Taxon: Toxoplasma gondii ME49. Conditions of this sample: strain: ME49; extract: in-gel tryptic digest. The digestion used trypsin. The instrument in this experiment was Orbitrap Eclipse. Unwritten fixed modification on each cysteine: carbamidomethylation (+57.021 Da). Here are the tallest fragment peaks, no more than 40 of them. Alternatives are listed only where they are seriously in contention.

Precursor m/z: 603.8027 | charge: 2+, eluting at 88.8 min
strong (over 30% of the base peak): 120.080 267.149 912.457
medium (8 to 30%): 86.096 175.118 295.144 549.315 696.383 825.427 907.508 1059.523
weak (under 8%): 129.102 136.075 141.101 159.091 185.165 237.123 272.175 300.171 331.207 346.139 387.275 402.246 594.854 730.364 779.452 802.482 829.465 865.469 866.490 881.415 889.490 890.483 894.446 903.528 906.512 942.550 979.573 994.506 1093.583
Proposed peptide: FFSEFFAGVR, probability 0.99
PTMs: none; Calculated monoisotopic mass: 1205.5869 Da; Precursor mass error: +3.2 ppm; Intensity explained: 67%; Backbone bonds with an ion: 8 of 9; Protein match: Transmembrane protein (TGME49_293320, S8GVI5); Position in protein: 282-291; Order not fixed by the main ion series: G8-V9
Interpreted peaks: 912.457 y8 | 120.080 F immonium | 267.149 a2 | 696.383 y6 | 1059.523 y9 | 549.315 y5 | 825.427 y7 | 295.144 b2 | 175.118 y1 | 402.246 y4 | 331.207 y3 | 894.446 y8-18